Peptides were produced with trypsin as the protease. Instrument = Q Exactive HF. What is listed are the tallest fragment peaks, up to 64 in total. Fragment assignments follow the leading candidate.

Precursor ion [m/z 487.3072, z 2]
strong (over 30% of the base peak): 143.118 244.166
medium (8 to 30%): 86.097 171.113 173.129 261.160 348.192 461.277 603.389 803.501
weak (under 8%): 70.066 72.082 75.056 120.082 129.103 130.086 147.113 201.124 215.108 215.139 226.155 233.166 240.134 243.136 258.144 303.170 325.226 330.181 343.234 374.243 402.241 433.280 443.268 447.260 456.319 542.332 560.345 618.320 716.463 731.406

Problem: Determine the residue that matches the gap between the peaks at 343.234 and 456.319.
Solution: The separation is 113.085, consistent with leucine or isoleucine (L/I) at residue mass 113.084.

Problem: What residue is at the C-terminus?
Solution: Lysine, symbol K.

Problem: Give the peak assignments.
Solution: a2 at 143.118, y2 at 244.166, imm(L/I) at 86.097, b2 at 171.113, internal SLF at 348.192, internal ISLF at 461.277, internal IS-28 at 173.129, y5 at 603.389, internal LF at 261.160, y7 at 803.501, y3 at 343.234, y2-18 at 226.155, y1 at 147.113, y1-18 at 129.103, imm(F) at 120.082, b3 at 258.144, b3-18 at 240.134, internal IS at 201.124, internal LFL at 374.243, internal LF-28 at 233.166, imm(P) at 70.066, y4 at 456.319, imm(V) at 72.082, internal SLF-18 at 330.181, y3-18 at 325.226, y6 at 716.463, y1-17 at 130.086

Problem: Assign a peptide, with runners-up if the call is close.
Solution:
  GISLFLVPK | almost certain

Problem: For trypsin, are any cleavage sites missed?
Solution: Missed cleavages: none.